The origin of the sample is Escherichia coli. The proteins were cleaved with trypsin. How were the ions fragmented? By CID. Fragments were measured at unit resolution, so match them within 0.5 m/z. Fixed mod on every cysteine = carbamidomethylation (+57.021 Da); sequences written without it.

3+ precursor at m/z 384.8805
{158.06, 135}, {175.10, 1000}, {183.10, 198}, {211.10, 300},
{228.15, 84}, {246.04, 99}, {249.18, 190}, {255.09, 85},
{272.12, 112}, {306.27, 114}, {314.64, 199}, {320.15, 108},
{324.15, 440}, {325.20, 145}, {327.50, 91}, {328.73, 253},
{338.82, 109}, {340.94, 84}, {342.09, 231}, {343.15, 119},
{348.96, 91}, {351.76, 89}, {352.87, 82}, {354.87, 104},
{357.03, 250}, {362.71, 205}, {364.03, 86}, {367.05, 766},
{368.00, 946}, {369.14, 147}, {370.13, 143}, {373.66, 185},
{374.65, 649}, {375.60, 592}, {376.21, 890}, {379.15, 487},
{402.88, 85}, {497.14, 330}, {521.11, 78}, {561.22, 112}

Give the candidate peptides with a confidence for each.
{"KLHNYPQPR": "98%"}

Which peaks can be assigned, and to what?
175.10 is y1; 272.12 is y2; 497.14 is y4; 249.18 is y4(2+); 328.73 is b5(2+); 158.06 is y1-17; 255.09 is y2-17

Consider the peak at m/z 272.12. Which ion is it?
That peak, m/z 272.12, is y2: the last 2 residues (PR), charge 1+.